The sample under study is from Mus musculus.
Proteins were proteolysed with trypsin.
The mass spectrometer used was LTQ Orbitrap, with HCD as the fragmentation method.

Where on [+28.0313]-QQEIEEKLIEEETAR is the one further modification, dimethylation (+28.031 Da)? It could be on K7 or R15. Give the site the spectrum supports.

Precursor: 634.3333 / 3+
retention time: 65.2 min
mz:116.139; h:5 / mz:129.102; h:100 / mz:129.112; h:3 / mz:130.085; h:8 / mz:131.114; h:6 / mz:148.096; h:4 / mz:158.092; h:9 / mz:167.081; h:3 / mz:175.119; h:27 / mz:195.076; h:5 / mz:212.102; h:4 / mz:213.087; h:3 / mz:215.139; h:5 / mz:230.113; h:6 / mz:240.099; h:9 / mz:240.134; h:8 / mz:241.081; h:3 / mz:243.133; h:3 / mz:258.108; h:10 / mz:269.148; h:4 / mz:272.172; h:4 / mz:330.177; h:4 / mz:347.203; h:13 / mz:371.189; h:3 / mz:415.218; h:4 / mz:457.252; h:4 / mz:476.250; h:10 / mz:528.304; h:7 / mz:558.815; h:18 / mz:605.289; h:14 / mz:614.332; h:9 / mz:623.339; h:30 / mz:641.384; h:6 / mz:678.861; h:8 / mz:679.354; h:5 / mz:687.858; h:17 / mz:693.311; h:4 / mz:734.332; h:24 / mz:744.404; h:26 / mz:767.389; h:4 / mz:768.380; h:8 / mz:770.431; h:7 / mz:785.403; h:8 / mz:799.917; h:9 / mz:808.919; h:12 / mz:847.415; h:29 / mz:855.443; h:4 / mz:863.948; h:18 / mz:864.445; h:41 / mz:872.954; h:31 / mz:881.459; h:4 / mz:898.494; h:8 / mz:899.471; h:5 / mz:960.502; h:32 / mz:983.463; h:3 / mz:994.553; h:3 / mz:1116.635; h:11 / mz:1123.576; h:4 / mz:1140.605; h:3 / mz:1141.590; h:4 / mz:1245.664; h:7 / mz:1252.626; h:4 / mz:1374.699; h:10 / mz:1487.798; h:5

With the modification at K7, the peptide reads [+28.0313]-QQEIEEK[+28.0313]LIEEETAR. ion(s): y1 at 175.119, y7 at 847.415 and y8 at 960.502 | fits: K7 | does not fit: R15.

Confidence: good
Interpreted peaks:
| m/z | ion |
|---|---|
| 129.102 | a1 |
| 129.112 | immonium R |
| 158.092 | y1-NH3 |
| 175.119 | y1 |
| 215.139 | int. EI-CO |
| 230.113 | y4-NH3++ |
| 240.099 | int. QE-H2O |
| 243.133 | int. EI |
| 258.108 | int. QE |
| 330.177 | y3-NH3 |
| 347.203 | y3 |
| 371.189 | int. QEI |
| 415.218 | int. EEK[+28.0313] |
| 476.250 | y4 |
| 528.304 | int. IEEK[+28.0313] |
| 558.815 | y9++ |
| 605.289 | y5 |
| 614.332 | y10-H2O++ |
| 623.339 | y10++ |
| 678.861 | y11-H2O++ |
| 679.354 | y11-NH3++ |
| 687.858 | y11++ |
| 734.332 | y6 |
| 744.404 | y12++ |
| 799.917 | y13-H2O++ |
| 808.919 | y13++ |
| 847.415 | y7 |
| 855.443 | b14-NH3++ |
| 863.948 | b14++ |
| 864.445 | y14-NH3++ |
| 872.954 | y14++ |
| 960.502 | y8 |
| 1116.635 | y9 |
| 1245.664 | y10 |
| 1374.699 | y11 |
| 1487.798 | y12 |